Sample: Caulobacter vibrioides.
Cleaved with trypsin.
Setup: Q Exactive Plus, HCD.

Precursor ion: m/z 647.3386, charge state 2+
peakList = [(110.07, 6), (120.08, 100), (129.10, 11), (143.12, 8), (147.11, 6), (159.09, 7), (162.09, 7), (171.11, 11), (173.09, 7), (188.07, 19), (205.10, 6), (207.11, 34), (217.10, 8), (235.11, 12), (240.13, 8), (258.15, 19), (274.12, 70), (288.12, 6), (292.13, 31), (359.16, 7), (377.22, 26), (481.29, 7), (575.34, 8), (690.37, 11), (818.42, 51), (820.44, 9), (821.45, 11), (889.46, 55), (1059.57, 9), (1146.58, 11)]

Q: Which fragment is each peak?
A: 147.11: y1 +K | 575.34: y5 | 690.37: y6 +D | 818.42: y8 +GA | 889.46: y9 +A | 1059.57: y11 +GL | 235.11: b2 +FS | 292.13: b3 +G | 129.10: y1-H2O | 217.10: b2-H2O | 274.12: b3-H2O | 207.11: a2 | 143.12: int(GL-CO) | 171.11: int(GL) | 240.13: int(SGL-H2O) | 258.15: int(SGL) | 288.12: int(ADT) | 120.08: immonium F

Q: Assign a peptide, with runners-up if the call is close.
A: {"FSGLAGADTVEVK": "confident"}

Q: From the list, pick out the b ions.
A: b2 and b3.

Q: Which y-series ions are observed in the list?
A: y1, y5, y6, y8, y9 and y11.

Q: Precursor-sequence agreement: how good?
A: m/z calculated: 647.3379. Resulting error: +1.1 ppm.

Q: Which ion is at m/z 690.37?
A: The peak at m/z 690.37 is the ion y6, which here means the last 6 residues (DTVEVK), charge 1+.